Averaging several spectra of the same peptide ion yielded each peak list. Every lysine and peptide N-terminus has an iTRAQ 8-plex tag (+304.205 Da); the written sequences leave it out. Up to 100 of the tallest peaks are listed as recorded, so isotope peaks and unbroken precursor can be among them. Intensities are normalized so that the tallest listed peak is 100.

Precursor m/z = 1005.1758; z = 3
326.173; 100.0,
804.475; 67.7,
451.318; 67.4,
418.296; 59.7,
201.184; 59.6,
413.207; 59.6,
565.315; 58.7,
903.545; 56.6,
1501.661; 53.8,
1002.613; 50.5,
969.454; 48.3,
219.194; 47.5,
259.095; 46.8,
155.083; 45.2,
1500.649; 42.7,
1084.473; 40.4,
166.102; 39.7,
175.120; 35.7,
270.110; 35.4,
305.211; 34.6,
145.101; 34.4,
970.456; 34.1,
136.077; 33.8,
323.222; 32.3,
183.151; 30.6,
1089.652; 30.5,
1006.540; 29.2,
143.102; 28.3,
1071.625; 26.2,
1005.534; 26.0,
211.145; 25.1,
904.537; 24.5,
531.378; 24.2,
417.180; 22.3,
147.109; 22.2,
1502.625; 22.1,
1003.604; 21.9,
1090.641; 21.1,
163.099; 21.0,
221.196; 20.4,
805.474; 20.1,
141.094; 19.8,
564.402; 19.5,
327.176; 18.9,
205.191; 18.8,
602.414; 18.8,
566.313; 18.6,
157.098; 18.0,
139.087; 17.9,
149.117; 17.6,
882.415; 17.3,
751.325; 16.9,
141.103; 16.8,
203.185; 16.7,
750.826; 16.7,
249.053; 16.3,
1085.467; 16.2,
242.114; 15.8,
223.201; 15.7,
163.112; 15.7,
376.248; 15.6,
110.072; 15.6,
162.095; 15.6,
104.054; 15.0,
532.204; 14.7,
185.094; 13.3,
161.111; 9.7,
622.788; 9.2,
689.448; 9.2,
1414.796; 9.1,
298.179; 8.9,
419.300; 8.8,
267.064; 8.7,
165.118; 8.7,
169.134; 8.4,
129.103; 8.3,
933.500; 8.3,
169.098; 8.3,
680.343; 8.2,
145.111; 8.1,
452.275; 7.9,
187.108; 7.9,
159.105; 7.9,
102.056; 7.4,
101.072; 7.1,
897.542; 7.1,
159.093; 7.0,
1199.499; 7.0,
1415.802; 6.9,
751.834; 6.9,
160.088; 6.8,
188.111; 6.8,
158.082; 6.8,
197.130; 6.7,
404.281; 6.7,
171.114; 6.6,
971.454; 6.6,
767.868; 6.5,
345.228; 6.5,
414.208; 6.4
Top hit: ILASDVVSPLDVPGFDN[Deamidated]SAMDGYAVR
Posterior probability: 99%
Modified residues: deamidation on N17
Molecular formula: C126[13C]7H209N32[15N]O44S
Monoisotopic mass: 3012.5057 Da
Protein's organism: Escherichia coli
Ion assignments: M immonium (104.054); Y immonium (136.077); y1+ (175.120); internal-SPL (298.179); cleaved tag (305.211); internal-PLD (326.173); internal-PLD 13C (327.176); y3+ (345.228); internal-SPLD (413.207); internal-SPLD 13C (414.208); internal-PGFD (417.180); b1+ (418.296); b1+ 13C (419.300); b2+ (531.378); internal-PGFDN[Deamidated] (532.204); y5+ (565.315); y5+ 13C (566.313); b3+ (602.414); y6+ (680.343); b4+ (689.448); y14++ (750.826); y14++ 13C (751.325); y14++ 13C2 (751.834); b5+ (804.475); b5+ 13C (805.474); y8+ (882.415); b6+ (903.545); b6+ 13C (904.537); y9+ (969.454); y9+ 13C (970.456); y9+ 13C2 (971.454); b7+ (1002.613); b7+ 13C (1003.604); b8-H2O+ (1071.625); y10+ (1084.473); y10+ 13C (1085.467); b8+ (1089.652); b8+ 13C (1090.641); y11+ (1199.499); b11+ (1414.796); b11+ 13C (1415.802); y14+ (1500.649); y14+ 13C (1501.661)

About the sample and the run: Sample source (organism): Escherichia coli. Frag. method: HCD.